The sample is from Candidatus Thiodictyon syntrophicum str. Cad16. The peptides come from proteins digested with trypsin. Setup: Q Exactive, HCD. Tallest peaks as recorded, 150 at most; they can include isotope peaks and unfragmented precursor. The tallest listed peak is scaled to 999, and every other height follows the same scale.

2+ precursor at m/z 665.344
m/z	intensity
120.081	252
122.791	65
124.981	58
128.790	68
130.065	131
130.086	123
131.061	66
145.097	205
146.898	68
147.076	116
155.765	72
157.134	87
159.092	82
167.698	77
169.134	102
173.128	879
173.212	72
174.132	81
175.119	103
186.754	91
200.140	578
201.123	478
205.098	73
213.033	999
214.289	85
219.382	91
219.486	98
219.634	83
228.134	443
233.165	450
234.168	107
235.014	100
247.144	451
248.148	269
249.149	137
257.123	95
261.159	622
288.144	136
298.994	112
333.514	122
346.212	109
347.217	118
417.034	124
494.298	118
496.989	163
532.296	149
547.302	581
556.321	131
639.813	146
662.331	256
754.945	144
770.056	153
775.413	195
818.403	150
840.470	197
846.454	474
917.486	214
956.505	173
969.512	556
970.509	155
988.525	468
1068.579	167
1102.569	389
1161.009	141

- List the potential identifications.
  NLNAAAIDGIMAR, 90%

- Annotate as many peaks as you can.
  y1 (175.119), a2 (200.140), b2 (228.134), int(NAA) (257.123), y5 (547.302), y6 (662.331), y7 (775.413), y8 (846.454), y9 (917.486), y10 (988.525), y11 (1102.569)

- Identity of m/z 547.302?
  The signal at m/z 547.302 corresponds to y5, namely the last 5 residues (GIMAR), charge 1+.

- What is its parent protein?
  Aspartate--tRNA(Asp/Asn) ligase (aspS, A0A2K8U4A5), residues 376 to 388.